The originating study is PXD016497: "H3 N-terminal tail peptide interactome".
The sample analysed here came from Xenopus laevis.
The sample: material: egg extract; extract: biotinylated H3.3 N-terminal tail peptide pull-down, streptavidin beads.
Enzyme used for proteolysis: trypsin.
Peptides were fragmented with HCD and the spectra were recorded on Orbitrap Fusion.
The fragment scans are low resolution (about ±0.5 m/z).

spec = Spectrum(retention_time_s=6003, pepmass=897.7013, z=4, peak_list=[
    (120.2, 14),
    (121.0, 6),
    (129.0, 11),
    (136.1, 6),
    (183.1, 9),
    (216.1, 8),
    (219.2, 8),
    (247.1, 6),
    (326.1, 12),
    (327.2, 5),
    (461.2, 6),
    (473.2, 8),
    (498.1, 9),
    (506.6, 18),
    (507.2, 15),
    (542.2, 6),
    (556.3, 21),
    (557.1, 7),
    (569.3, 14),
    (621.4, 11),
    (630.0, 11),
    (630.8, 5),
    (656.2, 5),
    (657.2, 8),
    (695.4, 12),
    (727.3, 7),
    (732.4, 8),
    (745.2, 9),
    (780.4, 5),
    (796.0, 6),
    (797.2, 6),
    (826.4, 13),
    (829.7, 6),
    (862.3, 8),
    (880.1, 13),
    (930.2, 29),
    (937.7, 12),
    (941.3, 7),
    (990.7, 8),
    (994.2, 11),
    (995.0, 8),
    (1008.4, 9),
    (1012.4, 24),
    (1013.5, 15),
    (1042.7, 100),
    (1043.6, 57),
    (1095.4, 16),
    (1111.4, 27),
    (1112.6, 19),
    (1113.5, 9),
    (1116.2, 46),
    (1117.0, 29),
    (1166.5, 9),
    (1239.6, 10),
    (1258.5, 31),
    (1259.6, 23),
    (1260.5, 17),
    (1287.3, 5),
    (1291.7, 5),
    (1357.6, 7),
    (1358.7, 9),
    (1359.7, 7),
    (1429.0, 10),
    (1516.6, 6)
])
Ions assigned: y4 = 461.2; y7 +ATV = 732.4; y9 +FE = 1008.4; y10 +S = 1095.4; y16(2+) = 880.1; y17(2+) +D = 937.7; y18(2+) +L = 994.2; y19(2+) +P = 1042.7; y19(3+) = 695.4; y22(3+) +FVF = 826.4; b2 +NT = 216.1; b8 = 941.3; b9 +A = 1012.4; b9(2+) = 506.6; b10 +V = 1111.4; b10(2+) = 556.3; b25(2+) = 1429.0; y1-H2O = 129.0; y5-H2O = 542.2; b11(2+) or y11(2+) = 630.0; y20(2+) or b20(2+) = 1116.2; y11 or b11 = 1258.5; imm(Y) = 136.1; b9 isotope = 1013.5; b10 isotope = 1112.6
Sequences that fit: {"NTEEKPIEAVFVFPLDQDSAVYSFEATVEGKK": "high, 99%"}
Modifications: none
Formula: C163H247N37O54
Calculated mass: 3586.7719 Da
Bond coverage: 12 of 31
Stretches of unproven order: N1-T2, E3-E8, F11-F13, Q17-Y22, F24-E25, A26-V28, E29-K32